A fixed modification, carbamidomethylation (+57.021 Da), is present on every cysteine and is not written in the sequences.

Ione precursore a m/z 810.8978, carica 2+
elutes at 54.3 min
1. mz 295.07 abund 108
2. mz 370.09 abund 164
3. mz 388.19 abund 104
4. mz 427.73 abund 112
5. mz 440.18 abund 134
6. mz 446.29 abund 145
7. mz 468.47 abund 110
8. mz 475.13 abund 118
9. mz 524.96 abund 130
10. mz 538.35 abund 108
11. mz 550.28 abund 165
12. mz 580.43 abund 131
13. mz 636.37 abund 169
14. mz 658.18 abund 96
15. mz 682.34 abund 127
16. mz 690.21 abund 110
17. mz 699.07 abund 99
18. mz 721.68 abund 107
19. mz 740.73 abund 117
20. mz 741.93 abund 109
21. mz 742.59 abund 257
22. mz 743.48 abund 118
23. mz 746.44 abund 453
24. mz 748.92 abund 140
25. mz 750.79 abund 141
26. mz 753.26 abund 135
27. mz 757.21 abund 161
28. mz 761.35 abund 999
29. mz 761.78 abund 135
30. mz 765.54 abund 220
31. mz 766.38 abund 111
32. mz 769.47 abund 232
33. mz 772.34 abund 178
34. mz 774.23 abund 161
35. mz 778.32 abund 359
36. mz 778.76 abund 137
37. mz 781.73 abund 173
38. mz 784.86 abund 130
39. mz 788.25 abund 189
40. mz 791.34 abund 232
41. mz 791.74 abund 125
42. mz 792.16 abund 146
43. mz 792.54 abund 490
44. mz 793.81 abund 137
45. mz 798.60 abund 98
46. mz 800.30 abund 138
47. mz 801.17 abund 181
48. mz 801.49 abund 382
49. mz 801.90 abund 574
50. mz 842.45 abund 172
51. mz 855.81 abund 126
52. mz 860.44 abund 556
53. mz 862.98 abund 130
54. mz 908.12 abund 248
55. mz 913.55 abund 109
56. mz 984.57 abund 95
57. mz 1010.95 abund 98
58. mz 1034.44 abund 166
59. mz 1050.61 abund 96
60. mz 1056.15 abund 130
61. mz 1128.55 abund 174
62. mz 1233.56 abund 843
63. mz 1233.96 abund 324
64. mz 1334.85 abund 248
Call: ASGATPLYVASQNDAR
Confidence: very likely, 90%
Close rivals: n/a
Modifications: none
Calculated mass: 1619.7903 Da
Precursor error: -5.7 ppm
Explained intensity: 30%
Backbone bonds with an ion: 4 of 15
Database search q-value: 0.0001
Protein: Protein kinase domain-containing protein (AB1Y20_015849, A0AB34K454)
Protein positions: 119-134
Neutral mass: 1619.781 Da
Marked peaks: 370.09 b5-H2O | 388.19 b5 | 475.13 y4 | 690.21 y6 | 761.35 y7 or b8 | 801.90 precursor-H2O²⁺ | 842.45 b9-H2O or y8-H2O | 860.44 y8 | 913.55 b10-H2O | 1128.55 b12-H2O | 1233.56 y11

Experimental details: The biological source of the sample is Prymnesium parvum. Experimental condition: strain: 12B1; material: lyophilized cell pellet; extract: tryptic peptides (urea/SDS lysate). For digestion, trypsin was used. Fragmentation was carried out by CID, with Orbitrap Fusion as the instrument. Fragments were measured at unit resolution, so match them within 0.5 m/z.